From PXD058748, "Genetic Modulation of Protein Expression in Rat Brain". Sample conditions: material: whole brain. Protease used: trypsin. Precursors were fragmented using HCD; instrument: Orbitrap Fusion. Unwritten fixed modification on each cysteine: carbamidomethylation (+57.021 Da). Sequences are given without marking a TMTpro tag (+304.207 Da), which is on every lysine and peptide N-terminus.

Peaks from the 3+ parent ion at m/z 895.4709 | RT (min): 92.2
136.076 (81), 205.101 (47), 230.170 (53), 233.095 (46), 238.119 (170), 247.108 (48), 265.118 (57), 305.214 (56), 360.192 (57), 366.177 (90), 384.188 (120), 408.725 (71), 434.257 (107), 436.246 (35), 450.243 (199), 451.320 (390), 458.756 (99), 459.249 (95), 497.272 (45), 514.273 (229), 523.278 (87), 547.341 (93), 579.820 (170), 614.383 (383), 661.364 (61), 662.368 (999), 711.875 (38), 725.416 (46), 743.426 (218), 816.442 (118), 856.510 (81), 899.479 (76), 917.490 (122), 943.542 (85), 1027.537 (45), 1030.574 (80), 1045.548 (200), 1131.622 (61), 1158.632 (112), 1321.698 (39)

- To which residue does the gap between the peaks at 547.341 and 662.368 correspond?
  With a residue mass of 115.027, aspartate (D) matches the gap of 115.027.

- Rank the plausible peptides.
  EIDPGTQLYTMTSSLEYK
Confidence: 0.99
Alternative assignments: none found

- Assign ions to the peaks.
  662.368 is b3, 451.320 is y1, 614.383 is y2, 743.426 is y3, 1045.548 is b7, 917.490 is b6, 384.188 is PGTQ internal, 816.442 is b5, 1158.632 is b8, 434.257 is b1, 547.341 is b2, 943.542 is y5, 856.510 is y4, 136.076 is immonium Y, 1030.574 is y6, 899.479 is b6-H2O, 1131.622 is y7, 265.118 is YT internal, 305.214 is whole tag, 247.108 is YT-H2O internal, 205.101 is TM-CO internal, 725.416 is y3-H2O, 233.095 is TM internal, 497.272 is PGTQL internal, 1027.537 is b7-H2O, 1321.698 is b9

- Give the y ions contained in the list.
  y1, y2, y3, y4, y5, y6 and y7.

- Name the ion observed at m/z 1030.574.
  It is y6 at m/z 1030.574: the last 6 residues (SSLEYK), charge 1+.

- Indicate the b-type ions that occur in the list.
  b1, b2, b3, b5, b6, b7, b8 and b9.

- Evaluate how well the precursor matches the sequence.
  The error is -0.1 ppm, given a calculated m/z of 895.4710.